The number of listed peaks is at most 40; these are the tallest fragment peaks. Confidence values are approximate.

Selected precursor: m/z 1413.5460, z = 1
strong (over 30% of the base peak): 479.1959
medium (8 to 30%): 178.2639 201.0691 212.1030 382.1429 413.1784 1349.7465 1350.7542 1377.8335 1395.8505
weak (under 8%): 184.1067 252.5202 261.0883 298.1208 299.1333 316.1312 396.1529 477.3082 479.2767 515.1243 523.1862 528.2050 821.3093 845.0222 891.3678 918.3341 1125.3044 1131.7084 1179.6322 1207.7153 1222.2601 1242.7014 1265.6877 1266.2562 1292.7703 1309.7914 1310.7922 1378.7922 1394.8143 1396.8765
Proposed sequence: MEFDPNSNPPCY
Conf.: 0.90
Share of listed intensity explained: 53%
Bonds covered: 5 of 11
Measured neutral mass: 1412.539 Da
Peak annotations: 184.1067 = PN-28 internal, 201.0691 = PC internal, 212.1030 = PN internal, 261.0883 = b2, 298.1208 = PPC internal, 299.1333 = PNS internal, 382.1429 = y3, 413.1784 = PNSN internal, 479.1959 = y4, 523.1862 = b4, 821.3093 = b7, 891.3678 = y8, 918.3341 = b8-17

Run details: The sample analysed here came from Homo sapiens. Experimental condition: clinical group: acute myeloid leukemia; extract: HLA-bound peptides (immunoprecipitation). Digestion: none; peptides measured without protease treatment. Fragmentation | HCD.